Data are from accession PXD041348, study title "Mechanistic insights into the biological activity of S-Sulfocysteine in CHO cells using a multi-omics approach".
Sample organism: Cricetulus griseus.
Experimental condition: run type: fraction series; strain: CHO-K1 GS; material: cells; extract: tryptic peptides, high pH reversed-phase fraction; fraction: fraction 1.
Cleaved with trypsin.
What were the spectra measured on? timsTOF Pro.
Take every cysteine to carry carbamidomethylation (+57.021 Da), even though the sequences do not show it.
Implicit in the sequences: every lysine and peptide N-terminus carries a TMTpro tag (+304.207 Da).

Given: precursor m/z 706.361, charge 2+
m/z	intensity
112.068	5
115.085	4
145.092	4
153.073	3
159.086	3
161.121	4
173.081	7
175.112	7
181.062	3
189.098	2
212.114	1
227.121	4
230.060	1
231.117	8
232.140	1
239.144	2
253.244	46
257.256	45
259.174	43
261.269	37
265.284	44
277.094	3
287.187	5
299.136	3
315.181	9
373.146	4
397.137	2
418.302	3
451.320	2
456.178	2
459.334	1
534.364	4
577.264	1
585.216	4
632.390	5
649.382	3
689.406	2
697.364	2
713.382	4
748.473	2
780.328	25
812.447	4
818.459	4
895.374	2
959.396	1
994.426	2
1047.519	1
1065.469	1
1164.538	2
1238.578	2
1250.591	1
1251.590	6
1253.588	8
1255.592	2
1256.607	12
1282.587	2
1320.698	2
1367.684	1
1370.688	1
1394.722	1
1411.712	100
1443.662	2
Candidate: LVDGECSTAR, 0.90
Modifications: only the fixed ones
Monoisotopic mass: 1410.7098 Da
Matched intensity: 28%
Bond coverage: 5 of 9
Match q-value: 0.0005
From protein: Tyrosine-protein phosphatase non-receptor type (Ptpn21, G3HBF6)
Position in protein: 912-921
Neutral mass: 1410.707 Da
Marked peaks:
- y7, 780.328
- y8, 895.374
- y9, 994.426
- b1, 418.302
- b3, 632.390
- b4, 689.406
- b5, 818.459
- b7-H2O, 1047.519
- precursor-H2O++, 697.364
- precursor, 1411.712